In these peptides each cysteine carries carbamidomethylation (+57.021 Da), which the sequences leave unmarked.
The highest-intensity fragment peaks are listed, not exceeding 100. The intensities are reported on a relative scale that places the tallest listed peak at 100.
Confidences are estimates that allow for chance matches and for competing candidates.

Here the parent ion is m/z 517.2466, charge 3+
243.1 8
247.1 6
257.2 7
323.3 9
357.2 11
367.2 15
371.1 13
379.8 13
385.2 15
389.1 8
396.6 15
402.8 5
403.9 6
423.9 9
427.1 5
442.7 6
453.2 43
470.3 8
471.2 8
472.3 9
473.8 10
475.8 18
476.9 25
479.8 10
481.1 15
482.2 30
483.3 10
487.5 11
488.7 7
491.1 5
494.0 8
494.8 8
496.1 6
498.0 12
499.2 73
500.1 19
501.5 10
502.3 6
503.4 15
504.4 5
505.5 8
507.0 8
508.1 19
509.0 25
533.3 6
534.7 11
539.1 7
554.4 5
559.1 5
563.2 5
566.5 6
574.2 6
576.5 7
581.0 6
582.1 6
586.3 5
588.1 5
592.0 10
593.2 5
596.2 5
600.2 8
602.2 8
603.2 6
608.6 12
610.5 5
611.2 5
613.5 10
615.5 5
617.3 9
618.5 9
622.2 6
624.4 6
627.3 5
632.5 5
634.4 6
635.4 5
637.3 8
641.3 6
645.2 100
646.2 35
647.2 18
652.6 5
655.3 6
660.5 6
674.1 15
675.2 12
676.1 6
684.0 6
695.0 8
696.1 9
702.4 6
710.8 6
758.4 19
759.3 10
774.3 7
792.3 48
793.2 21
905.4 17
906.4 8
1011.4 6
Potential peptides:
- SDLEEAFLYFMGK | 0.99
Mods: none; Theoretical neutral mass: 1548.7170 Da; Precursor error: +0.6 ppm; Intensity explained: 32%; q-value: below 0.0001; Protein match: ADP-dependent glucokinase (Adpgk, Q8VDL4); Residues: 113-125; Organism: Mus musculus; Measured neutral mass: 1548.718 Da
Peak assignments:
323.3 → b(6)^2 or y(5)^2
379.8 → y(6)^2
396.6 → b(7)^2
427.1 → b(4)-18
453.2 → y(7)^2 or b(8)^2
482.2 → y(4)
483.3 → y(4) isotope
534.7 → b(9)^2
574.2 → b(5)
645.2 → y(5) or b(6)
674.1 → y(11)^2 or b(11)^2
758.4 → y(6)
759.3 → y(6) isotope
774.3 → b(7)-18
792.3 → b(7)
793.2 → b(7) isotope
905.4 → y(7) or b(8)

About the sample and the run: Source species: Mus musculus. Sample details: material: pulmonary artery smooth muscle cells; treatment: hypoxia. Protein digestion was performed with trypsin. Analysis was carried out on Orbitrap Fusion ETD. Fragment tolerance: 0.5 m/z.